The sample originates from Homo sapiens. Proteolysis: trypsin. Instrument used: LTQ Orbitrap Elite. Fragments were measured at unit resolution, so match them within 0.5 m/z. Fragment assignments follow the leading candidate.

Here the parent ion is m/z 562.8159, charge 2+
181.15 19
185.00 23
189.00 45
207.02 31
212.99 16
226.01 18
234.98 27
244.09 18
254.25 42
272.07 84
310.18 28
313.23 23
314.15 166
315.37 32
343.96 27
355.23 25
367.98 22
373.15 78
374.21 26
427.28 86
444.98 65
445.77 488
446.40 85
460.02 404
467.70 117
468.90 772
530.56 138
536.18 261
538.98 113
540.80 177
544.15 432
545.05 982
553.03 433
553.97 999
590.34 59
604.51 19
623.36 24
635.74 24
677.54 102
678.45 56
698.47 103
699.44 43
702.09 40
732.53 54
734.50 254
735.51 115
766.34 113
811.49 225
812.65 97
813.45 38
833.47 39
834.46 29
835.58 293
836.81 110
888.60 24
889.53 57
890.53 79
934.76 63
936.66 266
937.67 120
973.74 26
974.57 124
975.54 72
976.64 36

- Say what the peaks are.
  parent-H2O++ (553.97) | y8++ (468.90) | y8-H2O++ (460.02) | y7 (835.58) | y8 (936.66) | y6 (734.50) | b8 (811.49) | y2 (314.15) | b9 (974.57) | y8 M+1 (937.67) | y6 M+1 (735.51) | b7 (698.47) | y5 (677.54) | b8 M+1 (812.65) | y3 (427.28) | b3-H2O (272.07) | b4-H2O (373.15) | b9 M+1 (975.54) | y5 M+1 (678.45) | b7 M+1 (699.44) | y6++ (367.98)

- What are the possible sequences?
  1. STTTGHLIYK[Label:2H(4)]: confident